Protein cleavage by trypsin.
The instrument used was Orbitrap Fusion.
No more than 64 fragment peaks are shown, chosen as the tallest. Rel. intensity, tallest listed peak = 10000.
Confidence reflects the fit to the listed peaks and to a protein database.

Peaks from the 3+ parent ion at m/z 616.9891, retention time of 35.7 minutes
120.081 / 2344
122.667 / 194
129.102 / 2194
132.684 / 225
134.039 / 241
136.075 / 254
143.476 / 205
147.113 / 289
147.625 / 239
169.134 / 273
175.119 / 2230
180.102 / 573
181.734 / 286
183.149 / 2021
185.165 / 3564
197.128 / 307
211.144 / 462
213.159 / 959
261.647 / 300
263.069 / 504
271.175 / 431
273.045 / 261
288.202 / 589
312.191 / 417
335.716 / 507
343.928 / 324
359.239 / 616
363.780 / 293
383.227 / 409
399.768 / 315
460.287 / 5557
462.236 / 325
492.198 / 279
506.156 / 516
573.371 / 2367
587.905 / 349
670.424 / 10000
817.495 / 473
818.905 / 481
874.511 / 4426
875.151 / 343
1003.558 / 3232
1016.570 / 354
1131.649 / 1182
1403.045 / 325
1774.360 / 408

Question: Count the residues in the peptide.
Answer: Its length is 16 residues.

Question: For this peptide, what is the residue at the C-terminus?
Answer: R, that is, arginine.

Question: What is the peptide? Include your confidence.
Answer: VLM[+15.9949]DNEKEGFPITALR
Certainty: high

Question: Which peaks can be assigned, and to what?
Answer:
  120.081 imm F
  175.119 y1
  183.149 int(PI-CO)
  185.165 a2
  211.144 int(PI)
  213.159 b2
  263.069 int(M[+15.9949]D)
  271.175 y2-NH3
  288.202 y2
  312.191 int(PIT)
  335.716 y6 2+
  359.239 y3
  383.227 int(PITA)
  460.287 y4
  462.236 int(KEGF)
  506.156 int(M[+15.9949]DNE)
  573.371 y5
  670.424 y6
  817.495 y7
  818.905 y14 2+
  874.511 y8
  1003.558 y9
  1131.649 y10

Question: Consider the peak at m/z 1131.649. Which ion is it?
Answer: The ion at m/z 1131.649 is y10, corresponding to the last 10 residues (KEGFPITALR), charge 1+.

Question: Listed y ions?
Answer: y1, y2, y3, y4, y5, y6, y7, y8, y9, y10 and y14.

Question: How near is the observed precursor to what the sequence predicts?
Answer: The m/z should be 616.9890 in theory, so the error is +0.2 ppm.

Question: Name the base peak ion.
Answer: At m/z 670.424 the ion is y6, which denotes the last 6 residues (PITALR), charge 1+.